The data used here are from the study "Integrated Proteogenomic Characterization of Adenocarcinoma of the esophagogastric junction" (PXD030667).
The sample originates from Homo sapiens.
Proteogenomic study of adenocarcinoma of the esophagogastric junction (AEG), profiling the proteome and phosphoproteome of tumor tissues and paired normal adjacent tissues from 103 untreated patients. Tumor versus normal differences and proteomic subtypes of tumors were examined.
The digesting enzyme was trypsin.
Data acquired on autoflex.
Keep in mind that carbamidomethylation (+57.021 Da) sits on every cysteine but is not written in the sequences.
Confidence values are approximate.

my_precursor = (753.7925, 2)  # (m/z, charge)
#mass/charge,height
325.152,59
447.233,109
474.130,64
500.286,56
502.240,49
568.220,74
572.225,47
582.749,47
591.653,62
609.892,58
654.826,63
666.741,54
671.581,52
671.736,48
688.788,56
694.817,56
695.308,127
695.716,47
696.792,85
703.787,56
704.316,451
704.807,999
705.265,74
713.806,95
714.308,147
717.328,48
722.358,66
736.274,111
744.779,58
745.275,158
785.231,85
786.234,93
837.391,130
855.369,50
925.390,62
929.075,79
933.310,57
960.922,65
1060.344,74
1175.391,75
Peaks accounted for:
y3+: 447.233
b5-H3PO4+: 572.225
b10-H2O++: 671.736
precursor-H3PO4++: 704.807
y5+: 722.358
precursor-H2O++: 744.779
precursor-NH3++: 745.275
b6+: 785.231
y6+: 837.391
b8+: 1060.344
ID: GRS(+79.97)CEDFQNWK, probability 0.90
Elemental formula: C60H88N19O23PS; Theoretical neutral mass: 1505.5759 Da; Mass error: -3.6 ppm; Cleavages seen: 3 of 10; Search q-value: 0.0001; From protein: E3 ubiquitin-protein ligase RNF31 (RNF31, Q96EP0); Protein positions: 838-848; Residues whose order the peaks leave open: G1-E5, F7-Q8, N9-K11